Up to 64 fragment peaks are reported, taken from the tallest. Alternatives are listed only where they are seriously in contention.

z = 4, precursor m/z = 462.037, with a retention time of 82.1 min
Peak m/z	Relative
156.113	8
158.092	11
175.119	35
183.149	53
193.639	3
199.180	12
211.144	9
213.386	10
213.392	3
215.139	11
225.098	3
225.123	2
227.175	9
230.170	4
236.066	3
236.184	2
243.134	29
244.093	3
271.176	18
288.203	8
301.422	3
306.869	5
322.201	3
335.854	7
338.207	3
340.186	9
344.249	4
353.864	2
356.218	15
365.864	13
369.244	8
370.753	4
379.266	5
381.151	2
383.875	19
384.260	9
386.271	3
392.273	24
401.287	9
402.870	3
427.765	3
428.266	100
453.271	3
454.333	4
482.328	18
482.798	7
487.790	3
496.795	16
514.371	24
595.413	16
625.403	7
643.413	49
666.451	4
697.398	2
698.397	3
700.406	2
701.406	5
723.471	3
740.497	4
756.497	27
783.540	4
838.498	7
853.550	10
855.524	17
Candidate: (+229.16)-RLLAGDHPIELLLR, 99%
Mods: a TMT 6/10/11-plex tag on the N-terminus
Chemical formula: C81[13C]4H146N23[15N]O21
Monoisotopic mass: 1844.1199 Da
Bond coverage: 10 of 13
Source protein: SPARC-like protein 1 (Sparcl1, P70663)
Precursor neutral mass: 1844.119 Da
Order not fixed by the main ion series: L2-G5
Identified fragments: {"158.09": "y1-NH3", "175.12": "y1", "183.15": "int. PI-CO", "193.64": "b1 2+", "199.18": "int. LL-CO", "211.14": "int. PI", "215.14": "int. IE-CO", "225.12": "int. IE-H2O", "227.18": "int. LL", "230.17": "tag ion", "243.13": "int. IE", "244.09": "int. AGD", "271.18": "y2-NH3", "288.20": "y2", "338.21": "int. IEL-H2O", "340.19": "int. PIE", "356.22": "int. IEL", "370.75": "b5 2+", "381.15": "int. AGDH", "384.26": "y3-NH3", "386.27": "b1", "401.29": "y3", "428.27": "b6 2+", "453.27": "int. PIEL", "482.33": "b2-NH3", "487.79": "b7-H2O 2+", "496.80": "b7 2+", "514.37": "y4", "595.41": "b3-NH3", "625.40": "y5-H2O", "643.41": "y5", "666.45": "b4-NH3", "723.47": "b5-NH3", "740.50": "b5", "756.50": "y6", "838.50": "b6-NH3", "853.55": "y7", "855.52": "b6"}

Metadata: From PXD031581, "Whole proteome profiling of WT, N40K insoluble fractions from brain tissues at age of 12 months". Derived from Mus musculus. Sample details: run type: fraction series; material: hippocampus; time: 12 months of age; extract: RIPA-insoluble fraction (8 M urea, 2% SDS); tmt mix: wild type and N40K transgenic; fraction: 30. Proteolytic enzyme: trypsin. Mass spectrometer: Q Exactive HF. Fragmentation method: HCD.